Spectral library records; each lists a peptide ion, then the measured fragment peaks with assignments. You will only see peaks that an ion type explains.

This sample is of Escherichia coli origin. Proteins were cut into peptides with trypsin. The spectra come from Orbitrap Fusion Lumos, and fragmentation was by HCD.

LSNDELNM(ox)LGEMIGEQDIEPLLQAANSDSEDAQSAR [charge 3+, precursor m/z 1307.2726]
1772.840|364 [y17]
1562.706|126 [y15]
1476.671|344 [b13]
1449.621|448 [y14]
1432.596|135 [y14-NH3]
1363.587|156 [b12]
1344.625|120 [y25++]
1321.560|620 [y13]
1279.103|137 [y24++]
1250.523|559 [y12]
1232.541|124 [b11]
1222.563|393 [y23++]
1179.487|487 [y11]
1065.444|368 [y10]
1046.482|116 [b9]
978.413|260 [y9]
951.446|444 [y18++]
886.924|999 [y17++]
878.412|170 [y17-NH3++]
863.385|226 [y8]
781.857|169 [y15++]
532.284|152 [y5]
461.247|136 [y4]
452.288|200 [int(PLLQ)]
333.189|231 [y3]
324.229|110 [int(PLL)]
175.119|121 [y1]
Assignment confidence: 0.99